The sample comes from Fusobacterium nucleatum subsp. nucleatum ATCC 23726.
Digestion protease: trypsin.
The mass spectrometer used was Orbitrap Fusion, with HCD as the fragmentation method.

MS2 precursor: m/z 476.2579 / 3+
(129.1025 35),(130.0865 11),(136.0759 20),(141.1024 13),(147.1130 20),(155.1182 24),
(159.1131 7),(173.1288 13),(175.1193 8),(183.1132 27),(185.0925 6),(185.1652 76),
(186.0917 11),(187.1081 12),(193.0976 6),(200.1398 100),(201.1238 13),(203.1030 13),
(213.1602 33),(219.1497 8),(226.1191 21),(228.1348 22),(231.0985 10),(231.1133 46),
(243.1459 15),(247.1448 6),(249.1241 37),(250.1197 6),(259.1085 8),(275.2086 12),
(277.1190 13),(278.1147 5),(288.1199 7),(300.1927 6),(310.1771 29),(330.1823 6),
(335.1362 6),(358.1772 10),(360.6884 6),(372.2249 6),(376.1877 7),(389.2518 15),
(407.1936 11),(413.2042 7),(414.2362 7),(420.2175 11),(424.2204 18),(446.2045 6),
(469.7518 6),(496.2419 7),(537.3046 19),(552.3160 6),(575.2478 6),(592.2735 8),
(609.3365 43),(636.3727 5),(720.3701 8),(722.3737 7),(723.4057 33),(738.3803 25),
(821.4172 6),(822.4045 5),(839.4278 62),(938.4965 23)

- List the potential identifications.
  EFVIVTEGYNKK 0.99

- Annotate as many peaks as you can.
  147.1130 → y1
275.2086 → y2
389.2518 → y3
552.3160 → y4
609.3365 → y5
738.3803 → y6
839.4278 → y7
420.2175 → y7++
938.4965 → y8
469.7518 → y8++
277.1190 → b2
376.1877 → b3
129.1025 → y1-H2O
130.0865 → y1-NH3
372.2249 → y3-NH3
720.3701 → y6-H2O
360.6884 → y6-H2O++
821.4172 → y7-H2O
822.4045 → y7-NH3
259.1085 → b2-H2O
358.1772 → b3-H2O
249.1241 → a2
288.1199 → int(TEG)
335.1362 → int(GYN)
136.0759 → imm Y

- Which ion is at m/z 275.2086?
  m/z 275.2086 corresponds to y2, i.e. the last 2 residues (KK), charge 1+.

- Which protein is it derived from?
  META domain protein (HMPREF0397_1592, D5REF7), residues 52 to 63.